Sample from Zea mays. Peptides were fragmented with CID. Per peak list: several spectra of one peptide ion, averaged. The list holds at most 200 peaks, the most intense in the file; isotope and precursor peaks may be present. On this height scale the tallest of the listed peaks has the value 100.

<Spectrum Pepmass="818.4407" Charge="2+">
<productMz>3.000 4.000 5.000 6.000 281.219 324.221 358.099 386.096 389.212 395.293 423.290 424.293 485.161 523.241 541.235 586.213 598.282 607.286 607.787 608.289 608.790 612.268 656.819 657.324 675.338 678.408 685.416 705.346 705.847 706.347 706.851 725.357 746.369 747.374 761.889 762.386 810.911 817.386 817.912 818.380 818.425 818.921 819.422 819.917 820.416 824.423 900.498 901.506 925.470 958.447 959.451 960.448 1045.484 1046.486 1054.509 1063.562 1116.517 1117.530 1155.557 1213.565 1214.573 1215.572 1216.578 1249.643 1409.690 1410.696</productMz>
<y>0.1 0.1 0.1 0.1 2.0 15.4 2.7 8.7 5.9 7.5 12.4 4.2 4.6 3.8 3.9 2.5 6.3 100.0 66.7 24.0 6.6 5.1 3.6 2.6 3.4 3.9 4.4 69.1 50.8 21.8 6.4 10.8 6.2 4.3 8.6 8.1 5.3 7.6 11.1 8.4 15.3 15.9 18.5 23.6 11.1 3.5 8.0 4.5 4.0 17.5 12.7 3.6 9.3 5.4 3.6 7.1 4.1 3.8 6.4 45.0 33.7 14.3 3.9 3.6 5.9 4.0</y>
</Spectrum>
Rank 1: LLPVPASPDAGADWVK (almost certain, 99%)
Modified residues: none
Formula: C76H118N18O22
Explained intensity: 83%
Annotation: 607.29 = y12++, 705.35 = y14++, 607.79 = y12++ M+1, 705.85 = y14++ M+1, 1213.57 = y12, 1214.57 = y12 M+1, 608.29 = y12++ M+2, 819.92 = prec++ M+3, 706.35 = y14++ M+2, 819.42 = prec++ M+2, 958.45 = y9, 818.92 = prec++ M+1, 324.22 = b3, 818.43 = prec++, 1215.57 = y12 M+2, 959.45 = y9 M+1, 423.29 = b4, 1045.48 = y10, 761.89 = y15++, 762.39 = y15++ M+1, 395.29 = a4, 608.79 = y12++ M+3, 706.85 = y14++ M+3, 598.28 = y12-H2O++, 746.37 = y7, 1409.69 = y14, 1046.49 = y10 M+1, 747.37 = y7 M+1, 424.29 = b4 M+1, 1116.52 = y11, 1410.70 = y14 M+1, 1216.58 = y12 M+3, 678.41 = b7, 1117.53 = y11 M+1, 523.24 = y10++, 656.82 = y13++, 960.45 = y9 M+2, 675.34 = y6, 657.32 = y13++ M+1